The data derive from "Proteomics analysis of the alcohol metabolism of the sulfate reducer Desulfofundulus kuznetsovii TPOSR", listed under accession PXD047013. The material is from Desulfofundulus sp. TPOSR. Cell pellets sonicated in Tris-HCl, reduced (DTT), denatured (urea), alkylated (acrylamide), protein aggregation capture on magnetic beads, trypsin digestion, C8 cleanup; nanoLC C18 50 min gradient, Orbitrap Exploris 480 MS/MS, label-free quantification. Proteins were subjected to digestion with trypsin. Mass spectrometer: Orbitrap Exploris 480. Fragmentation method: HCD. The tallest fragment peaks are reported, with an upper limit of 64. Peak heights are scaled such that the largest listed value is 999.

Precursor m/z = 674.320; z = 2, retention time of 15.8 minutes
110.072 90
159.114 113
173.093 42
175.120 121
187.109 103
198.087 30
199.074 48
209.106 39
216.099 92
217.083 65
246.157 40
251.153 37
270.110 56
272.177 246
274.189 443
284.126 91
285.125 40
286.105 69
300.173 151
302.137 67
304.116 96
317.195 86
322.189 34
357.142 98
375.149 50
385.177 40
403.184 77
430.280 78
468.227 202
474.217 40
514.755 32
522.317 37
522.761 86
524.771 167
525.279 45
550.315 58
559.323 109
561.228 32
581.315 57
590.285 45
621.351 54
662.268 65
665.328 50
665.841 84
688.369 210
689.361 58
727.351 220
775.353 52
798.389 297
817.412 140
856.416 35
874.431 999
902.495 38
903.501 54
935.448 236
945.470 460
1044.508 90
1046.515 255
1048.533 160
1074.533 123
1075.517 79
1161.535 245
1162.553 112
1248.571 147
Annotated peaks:
ion	m/z
y1 +R	175.120
y2 +A	246.157
y3 +A	317.195
y4 +I	430.280
y5 +E	559.323
y6 +E	688.369
y7 +E	817.412
y8 +G	874.431
y9 +A	945.470
y10 +T	1046.515
y11 +D	1161.535
y12 +S	1248.571
b2 +VS	187.109
b3 +D	302.137
b4 +T	403.184
b5 +A	474.217
y3-NH3	300.173
y8-H2O	856.416
y10-H2O 2+	514.755
b3-H2O	284.126
b4-H2O	385.177
a2	159.114
prec-H2O 2+	665.328
int. TA	173.093
int. DT-H2O	199.074
int. DT	217.083
int. SDT-H2O	286.105
int. SDT	304.116
Proposed sequence: VSDTAGEEEIAAR - 90%
Formula: C54H90N16O24; Theoretical neutral mass: 1346.6314 Da; Explained intensity: 52%; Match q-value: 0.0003; From protein: CO-methylating acetyl-CoA synthase corrinoid iron-sulfur protein large subunit (SAMN02745219_00979, A0A1M6DNA6); Observed mass: 1346.625 Da; Cleavage: one end was not made by the enzyme